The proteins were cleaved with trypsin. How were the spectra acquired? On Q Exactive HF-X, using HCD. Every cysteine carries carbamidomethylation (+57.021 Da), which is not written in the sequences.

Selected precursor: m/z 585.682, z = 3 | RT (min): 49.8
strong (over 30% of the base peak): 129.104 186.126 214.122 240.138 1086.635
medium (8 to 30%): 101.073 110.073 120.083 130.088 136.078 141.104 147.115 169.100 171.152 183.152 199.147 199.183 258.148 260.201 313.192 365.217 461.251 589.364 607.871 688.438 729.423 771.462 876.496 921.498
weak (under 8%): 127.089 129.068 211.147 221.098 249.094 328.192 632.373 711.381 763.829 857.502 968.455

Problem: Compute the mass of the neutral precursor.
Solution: Evaluating 3 × (m/z − 1.00728) gives 1754.024 Da.

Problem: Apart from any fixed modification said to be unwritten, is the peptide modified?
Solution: Negative.

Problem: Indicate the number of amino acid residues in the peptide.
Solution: The peptide has 16 residues.

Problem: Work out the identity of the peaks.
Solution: 120.083 -> imm F; 129.104 -> y1-18; 130.088 -> y1-17; 147.115 -> y1; 171.152 -> internal VV-28; 183.152 -> internal PI-28; 186.126 -> a2; 199.147 -> internal VV; 211.147 -> internal PI; 214.122 -> b2; 240.138 -> internal EK-18; 258.148 -> internal EK; 260.201 -> y2; 313.192 -> b3; 328.192 -> internal VVE; 365.217 -> y7^2; 607.871 -> y11^2; 632.373 -> y6; 729.423 -> y7; 771.462 -> y14^2; 876.496 -> y8; 1086.635 -> y10

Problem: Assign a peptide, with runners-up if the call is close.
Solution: NVVVEKPIFPTAAELK (prob. 0.99)

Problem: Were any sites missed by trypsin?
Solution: Missed cleavages: none.